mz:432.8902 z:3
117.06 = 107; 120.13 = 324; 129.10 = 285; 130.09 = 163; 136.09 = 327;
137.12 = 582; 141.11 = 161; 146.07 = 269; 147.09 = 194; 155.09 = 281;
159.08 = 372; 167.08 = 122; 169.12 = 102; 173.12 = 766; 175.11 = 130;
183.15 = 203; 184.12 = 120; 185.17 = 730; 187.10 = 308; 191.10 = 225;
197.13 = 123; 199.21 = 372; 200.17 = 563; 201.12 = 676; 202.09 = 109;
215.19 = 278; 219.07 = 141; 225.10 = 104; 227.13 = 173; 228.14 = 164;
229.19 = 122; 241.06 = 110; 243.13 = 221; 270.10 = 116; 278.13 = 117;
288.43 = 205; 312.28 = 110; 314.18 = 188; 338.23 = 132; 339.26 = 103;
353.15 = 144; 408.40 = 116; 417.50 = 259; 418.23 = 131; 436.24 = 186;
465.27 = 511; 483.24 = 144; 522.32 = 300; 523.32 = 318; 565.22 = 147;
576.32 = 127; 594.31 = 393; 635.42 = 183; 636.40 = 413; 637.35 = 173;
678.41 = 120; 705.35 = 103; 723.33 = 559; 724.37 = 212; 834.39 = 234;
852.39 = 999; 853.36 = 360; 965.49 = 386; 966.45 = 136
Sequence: MSLIEEEGSK[+8.0142]R[+10.0083] [near certain]
Molecular formula: C40[13C]12H91N9[15N]6O20S
Error: -1.7 ppm
Explained intensity: 35%
Source protein: Glycogen phosphorylase, liver form (PYGL, P06737)
Location: 429-439
Neutral mass: 1295.649 Da
Residues whose order the peaks leave open: M1-S2, G8-K10
Peak identities: 185.17 (y1), 465.27 (y4), 594.31 (y5), 723.33 (y6), 852.39 (y7), 965.49 (y8), 483.24 (y8++), 219.07 (b2), 167.08 (y1-H2O), 576.32 (y5-H2O), 705.35 (y6-H2O), 834.39 (y7-H2O), 314.18 (b3-H2O), 436.24 (b8-H2O++), 191.10 (a2), 724.37 (y6 isotope), 853.36 (y7 isotope), 966.45 (y8 isotope)

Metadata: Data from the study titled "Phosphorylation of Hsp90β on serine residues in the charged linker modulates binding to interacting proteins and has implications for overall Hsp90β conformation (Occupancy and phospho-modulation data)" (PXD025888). Species sampled: Homo sapiens. The mass spectrometer was Orbitrap Fusion. Low-resolution MS/MS; allow 0.5 m/z on fragment masses.